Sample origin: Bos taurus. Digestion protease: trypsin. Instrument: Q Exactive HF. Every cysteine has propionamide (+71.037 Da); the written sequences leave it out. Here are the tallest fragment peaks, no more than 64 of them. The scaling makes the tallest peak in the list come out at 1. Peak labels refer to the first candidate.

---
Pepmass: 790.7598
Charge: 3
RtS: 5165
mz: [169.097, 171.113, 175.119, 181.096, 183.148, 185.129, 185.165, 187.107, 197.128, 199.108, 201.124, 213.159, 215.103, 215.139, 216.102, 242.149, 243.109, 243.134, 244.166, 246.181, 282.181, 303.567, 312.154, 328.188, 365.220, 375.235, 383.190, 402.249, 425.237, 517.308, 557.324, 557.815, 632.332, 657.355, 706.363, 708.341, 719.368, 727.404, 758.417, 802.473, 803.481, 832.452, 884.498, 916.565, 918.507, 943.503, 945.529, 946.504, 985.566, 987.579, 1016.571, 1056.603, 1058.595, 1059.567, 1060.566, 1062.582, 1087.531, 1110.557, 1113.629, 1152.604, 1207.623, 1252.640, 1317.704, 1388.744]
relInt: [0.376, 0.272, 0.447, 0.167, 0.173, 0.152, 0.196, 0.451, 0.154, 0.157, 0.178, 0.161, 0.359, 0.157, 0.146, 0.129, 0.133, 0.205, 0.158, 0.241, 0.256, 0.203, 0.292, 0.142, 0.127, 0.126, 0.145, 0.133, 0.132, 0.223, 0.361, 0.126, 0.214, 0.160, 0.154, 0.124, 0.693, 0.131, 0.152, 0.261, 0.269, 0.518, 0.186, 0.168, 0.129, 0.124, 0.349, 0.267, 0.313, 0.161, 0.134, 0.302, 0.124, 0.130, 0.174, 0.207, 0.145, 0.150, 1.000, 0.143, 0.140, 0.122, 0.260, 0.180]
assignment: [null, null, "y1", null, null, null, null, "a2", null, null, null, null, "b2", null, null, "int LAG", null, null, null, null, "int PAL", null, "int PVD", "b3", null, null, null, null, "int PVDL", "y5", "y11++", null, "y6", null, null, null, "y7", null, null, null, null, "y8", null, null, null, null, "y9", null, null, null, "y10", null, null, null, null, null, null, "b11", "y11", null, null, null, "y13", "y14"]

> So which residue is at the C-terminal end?
R (arginine).

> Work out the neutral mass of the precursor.
By the relation M = (m/z − 1.00728) × 3, M is 2369.258 Da.

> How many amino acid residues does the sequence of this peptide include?
Residue count: 23.

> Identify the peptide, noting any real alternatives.
DVLETPVDLAGFPALLSDTAGLR
Posterior probability: 0.99
Close rivals: none in contention

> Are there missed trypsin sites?
Zero missed sites.

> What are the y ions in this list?
y1, y5, y6, y7, y8, y9, y10, y11, y13 and y14.

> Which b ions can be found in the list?
b2, b3 and b11.

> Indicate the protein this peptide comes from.
5-taurinomethyluridine-[tRNA] synthase subunit GTPB3, mitochondrial (GTPBP3, E1BH64), residues 369 to 391.